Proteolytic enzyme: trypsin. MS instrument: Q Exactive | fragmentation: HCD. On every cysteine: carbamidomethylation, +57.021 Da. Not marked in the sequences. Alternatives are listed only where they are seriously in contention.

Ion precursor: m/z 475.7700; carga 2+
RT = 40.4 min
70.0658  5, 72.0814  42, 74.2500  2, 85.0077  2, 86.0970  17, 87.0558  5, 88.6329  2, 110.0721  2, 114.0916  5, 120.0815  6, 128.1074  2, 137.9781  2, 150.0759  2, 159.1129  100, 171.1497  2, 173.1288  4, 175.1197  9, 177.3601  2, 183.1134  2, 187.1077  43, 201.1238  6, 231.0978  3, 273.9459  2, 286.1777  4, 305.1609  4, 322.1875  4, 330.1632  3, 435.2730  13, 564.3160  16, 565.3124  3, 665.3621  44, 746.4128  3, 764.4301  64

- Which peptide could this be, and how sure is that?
  SVVTELFR (near certain, 99%)

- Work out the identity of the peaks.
  72.08 (immonium V), 86.10 (immonium L/I), 120.08 (immonium F), 159.11 (a2), 173.13 (int VT-CO), 175.12 (y1), 183.11 (int VT-H2O), 187.11 (b2), 201.12 (int VT), 231.10 (int TE), 286.18 (b3), 305.16 (y2-NH3), 322.19 (y2), 435.27 (y3), 564.32 (y4), 665.36 (y5), 746.41 (y6-H2O), 764.43 (y6)

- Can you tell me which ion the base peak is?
  Peak at m/z 159.1129, assigned a2: the first 2 residues (SV), charge 1+, minus CO.

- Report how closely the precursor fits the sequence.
  The calculated m/z comes out at 475.7689, for an error of +2.3 ppm.

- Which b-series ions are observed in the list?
  b2 and b3.